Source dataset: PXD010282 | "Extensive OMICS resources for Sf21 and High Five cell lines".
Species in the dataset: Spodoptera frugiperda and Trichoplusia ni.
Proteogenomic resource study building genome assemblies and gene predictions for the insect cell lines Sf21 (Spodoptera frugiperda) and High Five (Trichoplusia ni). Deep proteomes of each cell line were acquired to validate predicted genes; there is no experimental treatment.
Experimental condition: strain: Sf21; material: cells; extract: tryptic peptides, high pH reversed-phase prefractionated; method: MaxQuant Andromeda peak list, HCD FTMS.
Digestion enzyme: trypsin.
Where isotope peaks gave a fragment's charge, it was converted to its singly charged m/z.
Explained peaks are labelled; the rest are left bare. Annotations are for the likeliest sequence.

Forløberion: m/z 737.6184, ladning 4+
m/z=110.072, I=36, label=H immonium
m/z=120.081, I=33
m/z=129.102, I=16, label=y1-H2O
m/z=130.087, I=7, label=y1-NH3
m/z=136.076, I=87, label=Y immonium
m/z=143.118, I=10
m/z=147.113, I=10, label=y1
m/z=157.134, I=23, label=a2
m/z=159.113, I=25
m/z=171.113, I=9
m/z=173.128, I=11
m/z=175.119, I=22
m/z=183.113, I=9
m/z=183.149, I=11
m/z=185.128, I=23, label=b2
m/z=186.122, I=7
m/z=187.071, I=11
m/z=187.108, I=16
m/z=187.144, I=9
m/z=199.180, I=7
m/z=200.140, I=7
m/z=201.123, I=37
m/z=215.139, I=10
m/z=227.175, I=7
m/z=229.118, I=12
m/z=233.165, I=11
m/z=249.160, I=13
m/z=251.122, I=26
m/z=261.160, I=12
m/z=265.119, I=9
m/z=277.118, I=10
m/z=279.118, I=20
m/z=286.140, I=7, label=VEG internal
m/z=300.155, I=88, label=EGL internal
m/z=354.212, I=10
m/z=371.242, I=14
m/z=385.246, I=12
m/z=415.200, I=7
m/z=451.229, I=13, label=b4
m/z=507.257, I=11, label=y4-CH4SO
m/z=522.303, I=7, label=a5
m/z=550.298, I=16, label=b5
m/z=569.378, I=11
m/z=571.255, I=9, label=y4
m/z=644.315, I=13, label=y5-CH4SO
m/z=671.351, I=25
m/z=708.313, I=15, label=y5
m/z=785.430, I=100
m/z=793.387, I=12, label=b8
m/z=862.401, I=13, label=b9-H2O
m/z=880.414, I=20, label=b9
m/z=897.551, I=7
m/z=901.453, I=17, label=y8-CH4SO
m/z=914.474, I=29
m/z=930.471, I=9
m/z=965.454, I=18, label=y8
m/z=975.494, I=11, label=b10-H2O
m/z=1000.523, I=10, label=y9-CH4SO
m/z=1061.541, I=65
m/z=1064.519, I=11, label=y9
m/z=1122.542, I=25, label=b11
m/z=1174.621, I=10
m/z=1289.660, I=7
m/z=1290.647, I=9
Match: LAEHVGADSLEYLSVEGLVSAVHYNM[Oxidation]K
Confidence: 0.90
Mods: oxidation on M26
Monoisotopic mass: 2946.4433 Da
Matched intensity: 44%
Bonds covered: 11 of 26
Precursor neutral mass: 2946.444 Da
Residues whose order the peaks leave open: L1-A2, E3-H4, G6-D8, L10-E11, Y12-L18, S20-V22, Y24-M26